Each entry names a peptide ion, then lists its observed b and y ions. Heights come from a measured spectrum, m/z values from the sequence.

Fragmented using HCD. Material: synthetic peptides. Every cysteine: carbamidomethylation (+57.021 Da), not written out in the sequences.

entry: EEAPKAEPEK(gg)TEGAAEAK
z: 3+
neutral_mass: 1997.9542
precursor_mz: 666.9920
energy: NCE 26
mz_array: [147.113,218.150,259.092,330.130,347.193,388.693,418.230,489.267,491.230,509.762,546.288,612.299,622.810,626.314,662.823,675.331,722.849,727.344,755.357,776.378,786.897,791.373,835.423,870.942,891.413,926.932,935.463,981.452,1018.516,1147.559,1244.612]
intensity_array: [8,29,28,12,5,3,8,6,2,42,51,20,81,4,9,59,4,10,36,100,6,2,85,60,15,7,6,23,10,2,4]
ion: ["y1","y2","b2","b3","y3","y8^2","y4","y5","b9^2","y9^2","y6","b10^2","y11^2","b6","b11^2","y7","y13^2","b12^2","b7","y8","y14^2","b14^2","y15^2","y16^2","b16^2","b17^2","y17^2","b9","y9","y10","y11"]

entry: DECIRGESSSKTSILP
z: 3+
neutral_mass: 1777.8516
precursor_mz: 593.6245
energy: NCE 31
mz_array: [116.071,229.155,245.077,405.107,625.278,631.341,674.293,675.801,719.317,775.859,832.401,860.357,947.389,1034.421,1121.453,1249.548]
intensity_array: [100,10,7,5,2,1,4,6,9,11,7,9,5,6,8,3]
ion: ["y1","y2","b2","b3","b11^2","y12^2","b5","b12^2","b13^2","b14^2","b15^2","b7","b8","b9","b10","b11"]

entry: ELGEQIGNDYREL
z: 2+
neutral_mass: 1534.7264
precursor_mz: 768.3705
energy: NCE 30
mz_array: [243.134,300.155,417.246,429.198,554.275,557.257,580.309,638.302,670.341,695.336,809.379,866.400,979.484,1107.543,1236.585,1275.596,1293.607]
intensity_array: [11,6,8,5,2,7,36,1,4,10,10,100,39,20,3,2,20]
ion: ["b2","b3","y3","b4","y9^2","b5","y4","b11^2","b6","y5","y6","y7","y8","y9","y10","b11","y11"]

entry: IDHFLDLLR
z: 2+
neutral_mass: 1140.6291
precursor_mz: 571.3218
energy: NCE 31
mz_array: [175.119,229.118,288.203,366.177,401.287,457.266,513.246,514.780,516.314,626.330,629.398,741.357,776.466,854.441,913.525,1028.552]
intensity_array: [13,4,3,28,17,100,12,40,15,4,41,4,61,3,11,7]
ion: ["y1","b2","y2","b3","y3","y7^2","b4","y8^2","y4","b5","y5","b6","y6","b7","y7","y8"]

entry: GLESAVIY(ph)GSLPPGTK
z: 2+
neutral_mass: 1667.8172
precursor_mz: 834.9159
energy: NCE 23
mz_array: [147.113,171.113,300.155,387.187,402.235,458.225,499.287,556.773,557.293,606.307,612.372,670.377,685.342,699.404,749.863,756.425,913.407,970.428,999.455,1057.460,1112.539,1170.544,1211.607,1282.644,1369.676]
intensity_array: [1,7,6,5,6,17,100,3,26,4,6,14,3,3,1,30,10,5,43,5,52,14,37,7,7]
ion: ["y1","b2","b3","b4","y4","b5","y5","y10^2","b6","y11^2","y6","b7","y13^2","y7","y14^2","y8","b8","b9","y9","b10","y10","b11","y11","y12","y13"]

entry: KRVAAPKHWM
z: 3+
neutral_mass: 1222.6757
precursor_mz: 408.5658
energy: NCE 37
mz_array: [150.058,192.640,228.158,263.677,285.203,312.203,336.138,349.676,376.250,384.272,444.780,455.309,470.247,473.197,526.346,537.820,601.292,623.399,698.344,751.494]
intensity_array: [47,8,15,6,31,5,22,22,3,14,16,53,3,54,72,4,15,45,17,100]
ion: ["y1","b3^2","b4^2","b5^2","b2","b6^2","y2","y5^2","b7^2","b3","b8^2","b4","y8^2","y3","b5","b9^2","y4","b6","y5","b7"]